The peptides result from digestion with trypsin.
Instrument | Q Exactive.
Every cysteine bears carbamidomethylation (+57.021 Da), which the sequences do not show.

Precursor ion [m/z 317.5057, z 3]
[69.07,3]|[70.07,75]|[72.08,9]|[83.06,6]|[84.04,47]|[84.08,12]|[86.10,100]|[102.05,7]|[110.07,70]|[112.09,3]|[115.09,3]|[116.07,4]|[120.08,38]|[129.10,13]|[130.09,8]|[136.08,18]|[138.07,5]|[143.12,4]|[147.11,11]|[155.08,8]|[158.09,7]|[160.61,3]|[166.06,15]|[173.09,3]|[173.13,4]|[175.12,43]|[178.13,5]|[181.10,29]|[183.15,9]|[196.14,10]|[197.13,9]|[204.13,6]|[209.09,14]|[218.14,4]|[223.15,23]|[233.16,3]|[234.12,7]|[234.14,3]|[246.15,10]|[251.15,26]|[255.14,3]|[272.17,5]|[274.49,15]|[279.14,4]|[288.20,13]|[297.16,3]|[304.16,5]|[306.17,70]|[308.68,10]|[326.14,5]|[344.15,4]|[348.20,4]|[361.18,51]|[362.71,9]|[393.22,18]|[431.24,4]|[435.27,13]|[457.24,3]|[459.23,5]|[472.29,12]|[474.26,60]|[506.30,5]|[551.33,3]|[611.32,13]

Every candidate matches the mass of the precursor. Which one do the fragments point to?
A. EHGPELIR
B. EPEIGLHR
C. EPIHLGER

C, that is, EPIHLGER. Matches among the b and y ions: 2 for A, 2 for B and 8 for C.

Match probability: 99%
Labelled peaks:
175.12 y1
304.16 y2
361.18 y3
181.10 y3 2+
474.26 y4
611.32 y5
306.17 y5 2+
362.71 y6 2+
274.49 y7 3+
158.09 y1-NH3
344.15 y3-NH3
457.24 y4-NH3
297.16 y5-H2O 2+
209.09 b2-H2O
459.23 b4-H2O
102.05 a1
223.15 internal IH-CO
251.15 internal IH
348.20 internal PIH
70.07 imm P
84.04 imm E-H2O
86.10 imm L/I
110.07 imm H
112.09 imm R-NH3